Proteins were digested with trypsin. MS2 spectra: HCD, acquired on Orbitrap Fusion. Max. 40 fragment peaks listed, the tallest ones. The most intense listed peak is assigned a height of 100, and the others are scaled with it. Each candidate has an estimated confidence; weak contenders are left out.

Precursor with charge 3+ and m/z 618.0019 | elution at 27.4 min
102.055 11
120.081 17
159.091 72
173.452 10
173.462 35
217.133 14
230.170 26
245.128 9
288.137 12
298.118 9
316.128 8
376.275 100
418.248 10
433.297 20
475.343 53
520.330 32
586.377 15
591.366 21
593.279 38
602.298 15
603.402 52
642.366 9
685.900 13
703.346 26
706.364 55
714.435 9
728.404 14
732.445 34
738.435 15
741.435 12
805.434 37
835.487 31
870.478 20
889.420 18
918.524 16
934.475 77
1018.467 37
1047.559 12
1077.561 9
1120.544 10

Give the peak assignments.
{"376.28": "y1", "475.34": "y2", "603.40": "y3", "732.45": "y4", "918.52": "y5", "1047.56": "y6", "593.28": "b3", "706.36": "b4", "805.43": "b5", "934.48": "b6", "1120.54": "b7", "586.38": "y3-NH3", "714.44": "y4-H2O", "642.37": "b4-CH4SO", "741.44": "b5-CH4SO", "870.48": "b6-CH4SO", "418.25": "a2", "298.12": "internal EW-H2O", "316.13": "internal EW", "102.06": "E immonium", "159.09": "W immonium", "230.17": "intact tag"}

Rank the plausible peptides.
(tmt)-ESM(ox)LVEWEQVK(tmt)
Match confidence: 0.99
Lower-ranked matches: -
Apparently also in the isolation window: (tmt)-AADDTWEPFASGK(tmt), 3+, precursor 618.32. Ions: y2 433.30, y3 520.33, y4 591.37, b4 602.30, b5 703.35, y5 738.44, y6 835.49, b6 889.42, b7 1018.47